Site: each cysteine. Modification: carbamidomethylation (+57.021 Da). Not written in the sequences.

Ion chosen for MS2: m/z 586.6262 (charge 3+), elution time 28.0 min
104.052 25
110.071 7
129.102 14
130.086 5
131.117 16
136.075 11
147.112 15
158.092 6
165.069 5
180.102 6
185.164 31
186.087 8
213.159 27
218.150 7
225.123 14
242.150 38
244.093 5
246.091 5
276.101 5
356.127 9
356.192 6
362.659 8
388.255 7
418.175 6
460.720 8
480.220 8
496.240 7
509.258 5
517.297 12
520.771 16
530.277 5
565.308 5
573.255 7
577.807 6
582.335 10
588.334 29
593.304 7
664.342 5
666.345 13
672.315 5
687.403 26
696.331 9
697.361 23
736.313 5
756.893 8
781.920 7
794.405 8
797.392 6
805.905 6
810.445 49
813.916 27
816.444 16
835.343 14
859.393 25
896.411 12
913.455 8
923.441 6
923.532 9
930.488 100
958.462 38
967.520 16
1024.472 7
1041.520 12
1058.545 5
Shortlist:
1) MNDKAM(ox)QIIDNHLAK, 99%
Modified residues: oxidation on M6
Elemental formula: C73H124N22O24S2
Calculated monoisotopic mass: 1756.8600 Da
Error: -1.8 ppm
Explained intensity: 29%
Bond coverage: 8 of 14
Neutral mass: 1756.857 Da
Order not shown by the fragments: D3-Q7, N11-L13
Annotation:
immonium M: 104.052
immonium H: 110.071
y1-H2O: 129.102
y1-NH3: 130.086
y1: 147.112
y2: 218.150
b2: 246.091
b7 2+: 418.175
internal IDNH: 480.220
y9-H2O 2+: 517.297
y5-NH3: 565.308
y5: 582.335
y6: 697.361
y13 2+: 756.893
y14-CH4SO 2+: 781.920
y7: 810.445
y14 2+: 813.916
b7: 835.343
y8: 923.532
Probable co-eluting peptide: IQNEVAEQLK (2+), giving b2 242.150, b3 356.192, y3 388.255, y5 588.334, y6 687.403, y7 816.444, y8 930.488, y9 1058.545

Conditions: The sample under study is from Prevotella intermedia ATCC 25611 = DSM 20706. The sample: strain: ATCC 25611. Digested with trypsin. Instrument = Orbitrap Fusion Lumos.